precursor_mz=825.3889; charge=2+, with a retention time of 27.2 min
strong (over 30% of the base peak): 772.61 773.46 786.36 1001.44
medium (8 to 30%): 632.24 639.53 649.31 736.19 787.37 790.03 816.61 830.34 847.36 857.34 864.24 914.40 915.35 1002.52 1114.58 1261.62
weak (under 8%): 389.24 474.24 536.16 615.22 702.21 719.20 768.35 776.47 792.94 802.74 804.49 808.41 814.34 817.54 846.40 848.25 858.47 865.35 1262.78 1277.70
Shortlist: {"NNC[Carbamidomethyl]FISGAPSQAIDR": 0.99}
Molecular formula: C68H108N22O24S | Calculated mass: 1648.7628 Da | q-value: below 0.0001
Ion assignments:
  389.24 b3+
  474.24 y4+
  536.16 b4+
  632.24 b5-NH3+
  649.31 b5+
  719.20 b6-NH3+
  736.19 b6+
  786.36 y7+
  787.37 y7+ 13C
  816.61 parent-H2O++
  846.40 b8-H2O+
  847.36 b8-NH3+
  848.25 b8-NH3+ 13C
  857.34 y8+
  858.47 y8+ 13C
  864.24 b8+
  865.35 b8+ 13C
  914.40 y9+
  915.35 y9+ 13C
  1001.44 y10+
  1002.52 y10+ 13C
  1114.58 y11+
  1261.62 y12+
  1262.78 y12+ 13C

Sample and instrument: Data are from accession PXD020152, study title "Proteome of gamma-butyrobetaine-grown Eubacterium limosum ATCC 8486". organism=Eubacterium limosum. Sample conditions: strain: ATCC 8486; genome: CP019962.1; material: cells; treatment: gamma-butyrobetaine as growth substrate; dose: 50 mM; medium: defined anaerobic low salt medium. Digestion: trypsin. Data were collected on Orbitrap Fusion. The fragment scans are low resolution (about ±0.5 m/z).